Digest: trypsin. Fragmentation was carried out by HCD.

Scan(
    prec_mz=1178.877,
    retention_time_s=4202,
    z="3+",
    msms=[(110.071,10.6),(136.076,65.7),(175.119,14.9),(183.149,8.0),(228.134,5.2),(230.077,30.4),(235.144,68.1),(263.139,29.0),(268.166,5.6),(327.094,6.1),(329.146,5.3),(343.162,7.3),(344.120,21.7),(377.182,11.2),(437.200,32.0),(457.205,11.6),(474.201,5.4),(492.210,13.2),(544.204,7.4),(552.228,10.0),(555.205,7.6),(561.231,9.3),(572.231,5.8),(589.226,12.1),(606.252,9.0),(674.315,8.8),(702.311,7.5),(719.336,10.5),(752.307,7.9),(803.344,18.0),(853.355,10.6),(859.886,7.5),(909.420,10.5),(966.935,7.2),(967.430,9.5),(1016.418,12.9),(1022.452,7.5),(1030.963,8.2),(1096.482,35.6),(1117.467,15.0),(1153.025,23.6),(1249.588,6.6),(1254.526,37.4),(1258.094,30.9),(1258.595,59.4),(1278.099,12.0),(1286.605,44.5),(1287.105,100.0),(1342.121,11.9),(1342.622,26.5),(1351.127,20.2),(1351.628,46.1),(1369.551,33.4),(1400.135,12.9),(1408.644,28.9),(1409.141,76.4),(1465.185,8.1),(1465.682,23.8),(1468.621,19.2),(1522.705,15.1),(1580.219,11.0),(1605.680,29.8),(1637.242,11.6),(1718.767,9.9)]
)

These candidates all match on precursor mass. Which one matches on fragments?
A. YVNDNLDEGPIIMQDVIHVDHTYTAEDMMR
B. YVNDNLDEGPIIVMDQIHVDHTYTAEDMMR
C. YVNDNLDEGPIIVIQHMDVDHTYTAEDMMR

Result: A, YVNDNLDEGPIIMQDVIHVDHTYTAEDMMR. How many b and y ions does each candidate match? 28 for A, 26 for B and 22 for C.

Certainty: 99%
Fragment annotation:
110.071	imm H
136.076	imm Y
175.119	y1
228.134	internal-NL
230.077	internal-ND
235.144	a2
263.139	b2
268.166	internal-GPI
329.146	internal-VND
343.162	internal-DNL
344.120	internal-NDN
377.182	b3
437.200	y3
457.205	internal-NDNL
474.201	b4-H2O
492.210	b4
552.228	y4
589.226	b5-NH3
606.252	b5
702.311	b6-NH3
719.336	b6
752.307	y6
803.344	y13++
853.355	y7
859.886	y14++
909.420	y15++
966.935	y16++
967.430	y16++ 13C
1016.418	y8
1022.452	y17-NH3++
1030.963	y17++
1096.482	y18++
1153.025	y19++
1249.588	y21-NH3++
1254.526	y10
1258.094	y21++
1258.595	y21++ 13C
1278.099	y22-NH3++
1286.605	y22++
1287.105	y22++ 13C
1342.121	y23-H2O++
1342.622	y23-NH3++
1351.127	y23++
1351.628	y23++ 13C
1369.551	y11
1400.135	y24-NH3++
1408.644	y24++
1409.141	y24++ 13C
1465.185	y25++
1465.682	y25++ 13C
1468.621	y12
1605.680	y13
1718.767	y14